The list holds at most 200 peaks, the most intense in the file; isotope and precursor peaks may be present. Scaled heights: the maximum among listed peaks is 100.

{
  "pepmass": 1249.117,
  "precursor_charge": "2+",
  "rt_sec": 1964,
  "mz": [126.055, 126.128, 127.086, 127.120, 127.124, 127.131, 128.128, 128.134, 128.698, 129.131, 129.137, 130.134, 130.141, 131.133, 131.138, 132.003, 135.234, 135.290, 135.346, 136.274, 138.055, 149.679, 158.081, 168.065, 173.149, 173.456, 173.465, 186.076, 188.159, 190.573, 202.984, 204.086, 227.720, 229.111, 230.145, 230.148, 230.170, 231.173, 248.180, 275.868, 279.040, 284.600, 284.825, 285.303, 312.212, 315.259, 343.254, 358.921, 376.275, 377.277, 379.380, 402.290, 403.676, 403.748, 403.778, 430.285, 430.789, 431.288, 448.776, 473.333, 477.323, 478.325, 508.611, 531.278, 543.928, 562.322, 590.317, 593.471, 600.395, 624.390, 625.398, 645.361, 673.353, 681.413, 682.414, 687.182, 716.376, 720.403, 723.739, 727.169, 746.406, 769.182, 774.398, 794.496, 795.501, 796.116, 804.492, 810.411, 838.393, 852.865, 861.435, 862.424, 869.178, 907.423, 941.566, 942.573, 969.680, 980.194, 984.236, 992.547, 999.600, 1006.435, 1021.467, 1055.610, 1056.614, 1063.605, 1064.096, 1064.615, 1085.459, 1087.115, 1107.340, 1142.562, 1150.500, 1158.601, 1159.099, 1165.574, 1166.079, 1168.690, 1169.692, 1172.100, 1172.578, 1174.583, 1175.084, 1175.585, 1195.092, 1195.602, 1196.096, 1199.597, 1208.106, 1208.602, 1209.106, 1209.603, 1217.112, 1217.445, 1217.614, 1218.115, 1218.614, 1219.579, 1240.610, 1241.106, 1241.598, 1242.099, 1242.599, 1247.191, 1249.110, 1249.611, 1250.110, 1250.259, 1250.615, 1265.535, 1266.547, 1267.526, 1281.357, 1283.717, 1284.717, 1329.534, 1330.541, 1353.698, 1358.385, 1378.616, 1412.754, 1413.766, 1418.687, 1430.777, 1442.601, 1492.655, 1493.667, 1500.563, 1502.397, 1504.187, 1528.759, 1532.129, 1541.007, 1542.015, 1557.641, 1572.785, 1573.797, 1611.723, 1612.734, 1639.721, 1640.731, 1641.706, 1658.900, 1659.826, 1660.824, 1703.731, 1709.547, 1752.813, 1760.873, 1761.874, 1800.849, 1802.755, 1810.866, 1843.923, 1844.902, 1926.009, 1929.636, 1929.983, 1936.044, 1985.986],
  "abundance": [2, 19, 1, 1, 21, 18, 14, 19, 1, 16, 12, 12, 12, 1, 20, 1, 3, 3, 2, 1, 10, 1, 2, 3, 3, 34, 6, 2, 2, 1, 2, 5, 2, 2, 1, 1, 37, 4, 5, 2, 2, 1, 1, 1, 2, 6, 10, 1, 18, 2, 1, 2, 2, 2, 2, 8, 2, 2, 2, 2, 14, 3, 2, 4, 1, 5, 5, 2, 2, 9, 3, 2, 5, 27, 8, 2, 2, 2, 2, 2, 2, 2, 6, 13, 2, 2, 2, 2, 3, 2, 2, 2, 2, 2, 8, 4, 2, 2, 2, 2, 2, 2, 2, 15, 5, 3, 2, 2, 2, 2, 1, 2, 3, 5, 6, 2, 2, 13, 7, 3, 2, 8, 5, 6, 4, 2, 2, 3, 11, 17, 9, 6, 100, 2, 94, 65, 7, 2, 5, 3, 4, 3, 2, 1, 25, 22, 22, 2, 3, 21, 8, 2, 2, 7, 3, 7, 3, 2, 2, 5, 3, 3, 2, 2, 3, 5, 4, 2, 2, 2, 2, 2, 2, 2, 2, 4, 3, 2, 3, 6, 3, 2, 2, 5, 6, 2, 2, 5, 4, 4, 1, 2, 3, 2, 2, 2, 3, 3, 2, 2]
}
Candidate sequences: {"(+229.16)-LSC(+57.02)M(+15.99)TSC(+57.02)EDINFLGFTK(+229.16)": "99%"}
From protein: Prostate and testis expressed protein 2 (PATE2, Q6UY27) | Order not fixed by the main ion series: none
Assigned peaks:
mz,ion
376.275,y(1)
477.323,y(2)
624.390,y(3)
681.413,y(4)
794.496,y(5)
941.566,y(6)
1055.610,y(7)
1168.690,y(8)
1283.717,y(9)
1412.754,y(10)
1572.785,y(11)
1659.826,y(12)
1760.873,y(13)
343.254,b(1)
430.285,b(2)
590.317,b(3)
838.393,b(5)
1085.459,b(7)
1329.534,b(9)
1442.601,b(10)
1703.731,b(12)
673.353,b(4)-CH4SO
774.398,b(5)-CH4SO
861.435,b(6)-CH4SO
907.423,b(6)-H2O
1021.467,b(7)-CH4SO
1150.500,b(8)-CH4SO
1265.535,b(9)-CH4SO
1378.616,b(10)-CH4SO
1492.655,b(11)-CH4SO
1639.721,b(12)-CH4SO
1752.813,b(13)-CH4SO
315.259,a(1)
402.290,a(2)
562.322,a(3)
1217.112,prec-CH4SO^2
1240.610,prec-NH3^2
1249.110,prec^2
230.170,tag ion
126.128,reporter
127.120,reporter
127.124,reporter
127.131,reporter
128.128,reporter
128.134,reporter
129.131,reporter
129.137,reporter
130.134,reporter
130.141,reporter
131.133,reporter
131.138,reporter
231.173,tag ion 13C
377.277,y(1) 13C
431.288,b(2) 13C
478.325,y(2) 13C
625.398,y(3) 13C
682.414,y(4) 13C
795.501,y(5) 13C
942.573,y(6) 13C
1056.614,y(7) 13C
1169.692,y(8) 13C
1217.614,prec-CH4SO^2 13C
1218.115,prec-CH4SO^2 13C2
1218.614,prec-CH4SO^2 13C3
1241.106,prec-NH3^2 13C
1241.598,prec-NH3^2 13C2
1242.099,prec-NH3^2 13C3
1249.611,prec^2 13C
1250.110,prec^2 13C2
1250.615,prec^2 13C3
1266.547,b(9)-CH4SO 13C
1284.717,y(9) 13C
1330.541,b(9) 13C
1413.766,y(10) 13C
1493.667,b(11)-CH4SO 13C
1573.797,y(11) 13C
1640.731,b(12)-CH4SO 13C
1660.824,y(12) 13C
1761.874,y(13) 13C

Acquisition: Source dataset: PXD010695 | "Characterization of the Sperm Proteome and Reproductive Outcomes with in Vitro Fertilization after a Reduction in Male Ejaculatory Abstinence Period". This one is from Homo sapiens. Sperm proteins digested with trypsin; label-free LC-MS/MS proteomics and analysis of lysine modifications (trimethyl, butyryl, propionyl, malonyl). Conditions of this sample: material: sperm from semen; clinical group: normal. Digestion protease: trypsin. Mass spectrometer Orbitrap Fusion, fragmentation HCD.